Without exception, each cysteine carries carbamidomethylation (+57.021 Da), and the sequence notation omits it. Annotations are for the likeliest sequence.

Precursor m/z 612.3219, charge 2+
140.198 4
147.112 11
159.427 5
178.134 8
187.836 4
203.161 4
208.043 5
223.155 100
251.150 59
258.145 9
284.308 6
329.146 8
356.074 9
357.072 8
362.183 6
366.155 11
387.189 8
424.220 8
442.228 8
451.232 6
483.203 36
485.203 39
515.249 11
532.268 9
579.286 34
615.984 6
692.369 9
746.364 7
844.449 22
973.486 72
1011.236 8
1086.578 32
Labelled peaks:
147.112	y1 +K
532.268	y4 +QQE
844.449	y7 +AQI
973.486	y8 +E
1086.578	y9 +I
251.150	b2 +HI
451.232	b4 +EA
579.286	b5 +Q
692.369	b6 +I
258.145	y2-H2O
387.189	y3-NH3
515.249	y4-NH3
362.183	b3-H2O
223.155	a2
329.146	int. EAQ
442.228	int. IEAQ
Interpretation: HIEAQIQQEK
How sure: 99%
Modified residues: none | Elemental formula: C52H86N16O18 | Share of listed intensity explained: 70% | Bond coverage: 7 of 9 | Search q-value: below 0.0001 | Taxon: Bdellovibrio bacteriovorus | Observed mass: 1222.629 Da | Residues whose order the peaks leave open: Q7-E9

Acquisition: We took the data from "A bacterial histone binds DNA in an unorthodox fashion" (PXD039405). The proteins underwent trypsin digestion. Peptide fragmentation: HCD.